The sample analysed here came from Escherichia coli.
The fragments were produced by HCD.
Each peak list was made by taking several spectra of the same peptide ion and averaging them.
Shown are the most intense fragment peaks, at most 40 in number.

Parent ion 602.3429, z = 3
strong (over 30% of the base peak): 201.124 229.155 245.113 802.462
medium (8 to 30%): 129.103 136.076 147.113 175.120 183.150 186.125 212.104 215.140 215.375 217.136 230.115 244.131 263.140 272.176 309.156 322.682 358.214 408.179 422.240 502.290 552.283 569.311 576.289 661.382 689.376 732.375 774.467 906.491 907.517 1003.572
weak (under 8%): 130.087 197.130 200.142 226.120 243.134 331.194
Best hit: YRQQLLPPLFSALMK (probable, 90%)
PTMs: none; Elemental formula: C85H137N21O20S; Theoretical neutral mass: 1804.0069 Da; Bond coverage: 4 of 14; Source protein: Biodegradative arginine decarboxylase (adiA, P28629); Residues: 134-148; Organism: Escherichia coli
Ions assigned:
- 129.103: y1-H2O
- 130.087: y1-NH3
- 136.076: imm(Y)
- 147.113: y1
- 358.214: internal-PLF
- 502.290: y9^2
- 576.289: b4
- 661.382: a5
- 689.376: b5
- 774.467: a6
- 802.462: b6
- 1003.572: y9